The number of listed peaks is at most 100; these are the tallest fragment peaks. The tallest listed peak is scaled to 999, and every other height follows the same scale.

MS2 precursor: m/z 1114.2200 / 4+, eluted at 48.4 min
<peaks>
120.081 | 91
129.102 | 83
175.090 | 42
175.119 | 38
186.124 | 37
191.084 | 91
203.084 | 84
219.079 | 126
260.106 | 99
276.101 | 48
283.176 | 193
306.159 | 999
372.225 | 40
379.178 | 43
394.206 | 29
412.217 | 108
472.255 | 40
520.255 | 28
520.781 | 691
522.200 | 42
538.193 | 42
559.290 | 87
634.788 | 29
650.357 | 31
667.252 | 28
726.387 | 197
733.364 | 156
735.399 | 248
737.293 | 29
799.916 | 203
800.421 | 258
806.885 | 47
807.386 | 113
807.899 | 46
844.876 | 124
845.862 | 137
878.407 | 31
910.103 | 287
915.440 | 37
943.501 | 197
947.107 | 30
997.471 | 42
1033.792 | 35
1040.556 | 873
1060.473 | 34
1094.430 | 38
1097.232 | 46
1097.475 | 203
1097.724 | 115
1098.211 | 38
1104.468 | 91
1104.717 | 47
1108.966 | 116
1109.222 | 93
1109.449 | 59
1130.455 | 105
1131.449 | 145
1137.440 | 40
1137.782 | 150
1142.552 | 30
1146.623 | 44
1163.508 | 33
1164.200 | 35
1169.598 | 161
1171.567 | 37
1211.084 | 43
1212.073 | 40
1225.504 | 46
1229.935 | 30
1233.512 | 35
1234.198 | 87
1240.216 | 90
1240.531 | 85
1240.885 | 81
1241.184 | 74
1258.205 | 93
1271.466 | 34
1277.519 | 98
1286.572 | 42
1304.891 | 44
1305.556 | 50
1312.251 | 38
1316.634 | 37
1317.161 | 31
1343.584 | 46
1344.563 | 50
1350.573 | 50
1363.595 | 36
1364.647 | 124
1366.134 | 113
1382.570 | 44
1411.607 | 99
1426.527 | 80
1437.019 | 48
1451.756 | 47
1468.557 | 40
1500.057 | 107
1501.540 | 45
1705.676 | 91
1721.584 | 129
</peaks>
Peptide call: (+43.01)-MAGFDGSAWDEEEEEPPDHQYYNDFPGKEPPLGGVVDMR
Estimated confidence: 90%
PTMs: carbamylation on the N-terminus; Formula: C195H273N49O68S2; Error: -7.7 ppm; Intensity explained: 48%; Bond coverage: 11 of 38; Protein's organism: Homo sapiens; Measured neutral mass: 4452.851 Da; Order not shown by the fragments: M1-W9, D10-E15, P16-D24, P26-K28, P31-L32, G33-V35, V36-D37
Peak assignments:
y_2 306.159
y_10 1040.556
y_10^2+ 520.781
y_24^3+ 910.103
y_15^2+ isotope 800.421
y_15^2+ 799.916
y_9 943.501
y_14^2+ 726.387
internal-PGK 283.176
y_11 1169.598
y_7 733.364
y_24^2+ 1364.647
internal-PGKE 412.217
F immonium 120.081
b_32^3+ 1241.184
y_14 1451.756
y_9^2+ 472.255
y_1 175.119
internal-GK 186.124
y_30^3+ 1163.508
y_4 520.255

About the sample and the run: Taxon: Homo sapiens. The digest was prepared with trypsin. The peptide ions were fragmented by HCD.